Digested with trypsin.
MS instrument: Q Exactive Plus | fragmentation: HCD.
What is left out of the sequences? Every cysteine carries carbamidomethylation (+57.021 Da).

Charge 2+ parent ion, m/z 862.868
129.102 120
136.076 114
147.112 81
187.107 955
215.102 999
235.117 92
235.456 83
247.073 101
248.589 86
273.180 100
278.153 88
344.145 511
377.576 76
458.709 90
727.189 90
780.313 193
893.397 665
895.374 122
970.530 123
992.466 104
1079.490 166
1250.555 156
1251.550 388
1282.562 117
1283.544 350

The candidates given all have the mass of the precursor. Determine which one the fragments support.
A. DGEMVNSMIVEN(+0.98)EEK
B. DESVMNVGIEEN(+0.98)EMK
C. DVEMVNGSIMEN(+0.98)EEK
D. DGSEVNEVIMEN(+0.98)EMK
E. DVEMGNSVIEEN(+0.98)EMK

E
Ion matches (b and y): 3 for A, 4 for B, 6 for C, 3 for D and 9 for E.

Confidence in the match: good, 90%
Peak identities: 129.10 -> y1-H2O; 147.11 -> y1; 187.11 -> a2; 215.10 -> b2; 278.15 -> y2; 344.15 -> b3; 780.31 -> y6; 893.40 -> y7; 992.47 -> y8; 1079.49 -> y9; 1250.56 -> y11